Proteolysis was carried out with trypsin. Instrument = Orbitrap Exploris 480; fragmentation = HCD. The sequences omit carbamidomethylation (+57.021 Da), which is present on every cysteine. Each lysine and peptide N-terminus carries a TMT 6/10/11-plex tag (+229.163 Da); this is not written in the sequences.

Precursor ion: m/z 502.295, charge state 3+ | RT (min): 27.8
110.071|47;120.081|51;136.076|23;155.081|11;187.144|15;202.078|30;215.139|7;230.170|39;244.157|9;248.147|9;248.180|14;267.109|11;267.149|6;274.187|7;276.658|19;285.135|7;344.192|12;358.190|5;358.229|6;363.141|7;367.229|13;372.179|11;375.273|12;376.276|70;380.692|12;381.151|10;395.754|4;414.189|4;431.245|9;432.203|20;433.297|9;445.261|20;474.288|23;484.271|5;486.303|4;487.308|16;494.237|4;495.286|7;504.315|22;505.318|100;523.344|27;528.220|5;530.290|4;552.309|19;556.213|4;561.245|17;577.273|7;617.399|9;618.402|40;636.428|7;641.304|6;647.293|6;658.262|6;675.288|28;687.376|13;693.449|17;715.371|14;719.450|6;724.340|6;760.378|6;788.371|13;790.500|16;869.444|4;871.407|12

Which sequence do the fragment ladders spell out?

Charge 3+ and m/z 502.295 put the neutral mass of the precursor at 1503.863 Da.

y series | from C-terminus | start H2O + H+ (19.018):
y1 376.276: +357.258 = K(+229.16)
y2 523.344: +147.068 = F
y3 636.428: +113.084 = L/I
y4 693.449: +57.021 = G
y5 790.500: +97.051 = P
Step from the last y ion to MH+: 714.37 = an unresolved gap

Reading from the N-terminal end, the b series starts at a proton (1.007):
b1 367.229: +366.222 = H with the terminal +229.16
b2 495.286: +128.057 = Q
b3 552.309: +57.023 = G
b4 715.371: +163.062 = Y
b6 869.444: +154.073 = possibly G + P
Step from the final b ion to the whole peptide (MH+ - H2O): 617.42 = an unresolved gap

The matched sequence, HQGYPGLFK, has a theoretical mass of 1503.860 Da. The steps do not tell L from I, so the letters chosen there are not shown by the ladders.

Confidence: high
Peak identities:
110.07 → immonium H
120.08 → immonium F
136.08 → immonium Y
230.17 → tag ion
248.15 → b2++
276.66 → b3++
358.19 → b4++
367.23 → b1+
376.28 → y1+
395.75 → y5++
495.29 → b2+
523.34 → y2+
552.31 → b3+
636.43 → y3+
687.38 → a4+
693.45 → y4+
715.37 → b4+
790.50 → y5+
869.44 → b6+